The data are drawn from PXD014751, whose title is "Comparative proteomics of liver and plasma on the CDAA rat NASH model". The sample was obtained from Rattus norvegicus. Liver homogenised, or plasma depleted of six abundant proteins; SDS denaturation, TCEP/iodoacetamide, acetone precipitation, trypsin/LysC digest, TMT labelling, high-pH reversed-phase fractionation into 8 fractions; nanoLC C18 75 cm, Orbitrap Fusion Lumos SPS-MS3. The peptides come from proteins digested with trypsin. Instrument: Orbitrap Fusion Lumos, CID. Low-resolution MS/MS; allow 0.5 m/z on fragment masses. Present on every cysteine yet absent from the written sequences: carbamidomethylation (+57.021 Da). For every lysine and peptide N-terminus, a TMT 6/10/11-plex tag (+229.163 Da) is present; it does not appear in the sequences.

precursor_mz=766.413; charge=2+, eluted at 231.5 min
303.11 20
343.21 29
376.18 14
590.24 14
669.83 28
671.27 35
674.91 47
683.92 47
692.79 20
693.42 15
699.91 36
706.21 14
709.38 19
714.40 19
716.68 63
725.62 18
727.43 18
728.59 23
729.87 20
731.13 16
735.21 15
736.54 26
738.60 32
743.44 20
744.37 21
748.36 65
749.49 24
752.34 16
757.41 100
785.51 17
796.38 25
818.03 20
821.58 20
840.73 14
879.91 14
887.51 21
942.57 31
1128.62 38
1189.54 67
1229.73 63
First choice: LPAFVGQWTHF
Confidence in the match: high, 98%
PTMs: only the fixed ones | Calculated mass: 1530.8186 Da | Matched intensity: 29% | Backbone bonds with an ion: 5 of 10 | From protein: Collagen alpha-1(XVIII) chain (Col18a1, A0A8I6GLR1) | Position in protein: 612-622 | Neutral mass: 1530.811 Da
Fragment ions:
y2 303.11
y4 590.24
y10 1189.54
b1 343.21
b7 942.57
b8 1128.62
b9 1229.73
b10^2 683.92
b6-18 796.38